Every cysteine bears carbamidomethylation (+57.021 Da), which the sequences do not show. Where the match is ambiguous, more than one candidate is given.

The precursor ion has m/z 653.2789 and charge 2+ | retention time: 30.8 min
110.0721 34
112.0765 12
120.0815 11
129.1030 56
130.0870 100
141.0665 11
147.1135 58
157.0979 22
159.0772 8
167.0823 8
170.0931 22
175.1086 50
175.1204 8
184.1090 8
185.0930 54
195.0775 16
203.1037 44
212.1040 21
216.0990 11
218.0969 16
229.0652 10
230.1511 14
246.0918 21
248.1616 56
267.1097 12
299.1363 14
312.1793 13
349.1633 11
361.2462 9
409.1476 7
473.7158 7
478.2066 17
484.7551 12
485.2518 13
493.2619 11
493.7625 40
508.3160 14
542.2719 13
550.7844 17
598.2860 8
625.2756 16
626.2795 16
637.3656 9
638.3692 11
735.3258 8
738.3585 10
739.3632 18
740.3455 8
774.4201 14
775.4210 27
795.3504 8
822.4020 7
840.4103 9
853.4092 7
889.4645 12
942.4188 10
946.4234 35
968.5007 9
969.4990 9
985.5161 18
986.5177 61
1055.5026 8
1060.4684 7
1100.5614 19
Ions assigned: y(1) +R = 175.1204, y(2) +H = 312.1793, y(5) +YME = 735.3258, y(7) +PN = 946.4234, y(7)(2+) = 473.7158, y(8) +N = 1060.4684, b(2) +NM = 246.0918, b(2)-NH3 = 229.0652, a(2) = 218.0969, immonium H = 110.0721
First choice: NMNPNYMEHR (90%)
Elemental formula: C53H80N18O17S2
Calculated monoisotopic mass: 1304.5390 Da
Backbone bonds with an ion: 5 of 9
Stretches of unproven order: N1-M2, P4-N5, Y6-E8

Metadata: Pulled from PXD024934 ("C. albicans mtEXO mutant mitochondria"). The biological material was derived from Candida albicans. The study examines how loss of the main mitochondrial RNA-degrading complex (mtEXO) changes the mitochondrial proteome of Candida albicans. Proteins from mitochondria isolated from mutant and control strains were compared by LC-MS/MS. Conditions of this sample: material: isolated mitochondria; extract: FASP trypsin digest. Cleavage enzyme: trypsin. Instrument: LTQ Orbitrap Elite; fragmentation: HCD.